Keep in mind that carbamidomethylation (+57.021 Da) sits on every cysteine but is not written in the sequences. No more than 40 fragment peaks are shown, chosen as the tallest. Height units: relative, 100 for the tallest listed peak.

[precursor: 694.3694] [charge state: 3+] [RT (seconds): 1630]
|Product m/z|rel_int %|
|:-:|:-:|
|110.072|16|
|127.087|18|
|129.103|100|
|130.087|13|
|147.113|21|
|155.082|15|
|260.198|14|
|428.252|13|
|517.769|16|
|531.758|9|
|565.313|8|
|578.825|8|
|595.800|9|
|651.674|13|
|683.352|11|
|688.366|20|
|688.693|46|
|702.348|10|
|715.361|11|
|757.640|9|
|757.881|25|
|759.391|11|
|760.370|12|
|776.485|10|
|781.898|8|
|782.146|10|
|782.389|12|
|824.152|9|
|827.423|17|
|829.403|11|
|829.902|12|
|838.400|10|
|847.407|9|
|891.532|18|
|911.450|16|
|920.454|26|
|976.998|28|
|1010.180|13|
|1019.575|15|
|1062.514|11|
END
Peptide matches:
  KLADHICSHQDTISSKLK, almost certain
Theoretical neutral mass: 2080.0735 Da
Mass error: +6.2 ppm
Intensity explained: 69%
Organism: Pogona vitticeps
Observed mass: 2080.086 Da
Order taken from the database: A3-D4, C7-S8, T12-I13
Fragment ions: 110.072: Imm-H, 129.103: y1-H2O, 130.087: y1-NH3, 147.113: y1, 260.198: y2, 428.252: b4, 531.758: b9++, 565.313: b5, 578.825: y10++, 595.800: b10++, 688.366: precursor-H2O+++, 688.693: precursor-NH3+++, 702.348: y12++, 760.370: b13++, 776.485: y7, 827.423: y14++, 838.400: b15-H2O++, 847.407: b15++, 891.532: y8, 911.450: b16++, 920.454: y16++, 976.998: y17++, 1019.575: y9, 1062.514: b9

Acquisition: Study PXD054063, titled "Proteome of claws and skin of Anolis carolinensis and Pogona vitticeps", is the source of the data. Species in the dataset: Anolis carolinensis and Pogona vitticeps. Sample details: material: back skin. For digestion, trypsin was used. Precursors were fragmented using HCD; instrument: Orbitrap Exploris 480.